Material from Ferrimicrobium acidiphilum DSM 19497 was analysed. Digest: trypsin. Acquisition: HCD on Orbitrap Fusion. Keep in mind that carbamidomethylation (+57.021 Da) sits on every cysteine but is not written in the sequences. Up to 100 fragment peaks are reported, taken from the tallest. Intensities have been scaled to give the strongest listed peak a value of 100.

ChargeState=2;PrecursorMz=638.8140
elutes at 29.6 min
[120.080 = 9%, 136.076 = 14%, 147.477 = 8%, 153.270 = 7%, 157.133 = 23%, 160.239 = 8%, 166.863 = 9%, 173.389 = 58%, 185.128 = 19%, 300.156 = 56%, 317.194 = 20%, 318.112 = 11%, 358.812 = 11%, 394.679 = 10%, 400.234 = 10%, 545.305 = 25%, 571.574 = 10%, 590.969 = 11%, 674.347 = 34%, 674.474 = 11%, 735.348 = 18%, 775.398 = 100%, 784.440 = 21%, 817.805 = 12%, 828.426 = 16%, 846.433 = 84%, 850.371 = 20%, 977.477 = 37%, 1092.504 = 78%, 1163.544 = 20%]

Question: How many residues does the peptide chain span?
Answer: 12 amino acid residues.

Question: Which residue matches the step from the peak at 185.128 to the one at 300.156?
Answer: gap=115.028; residue=aspartate (D); residue mass=115.027

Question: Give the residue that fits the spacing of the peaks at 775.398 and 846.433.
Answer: Gap: 71.035 | Match: alanine (A) | Residue mass: 71.037

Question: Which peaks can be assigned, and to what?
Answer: a(2) = 157.13, b(2) = 185.13, b(3) = 300.16, y(3) = 317.19, int. ADM = 318.11, y(5) = 545.31, y(6) = 674.35, y(7) = 775.40, y(8)-H2O = 828.43, y(8) = 846.43, y(9) = 977.48, y(10) = 1092.50, y(11) = 1163.54

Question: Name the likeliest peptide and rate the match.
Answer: LADMATQ(+0.98)IDAAR (confidence 99%)

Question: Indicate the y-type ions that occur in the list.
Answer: y3, y5, y6, y7, y8, y9, y10 and y11.

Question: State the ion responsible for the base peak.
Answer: m/z 775.398 is due to y(7), that is, the last 7 residues (TQIDAAR), charge 1+.

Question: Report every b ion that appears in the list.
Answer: b2 and b3.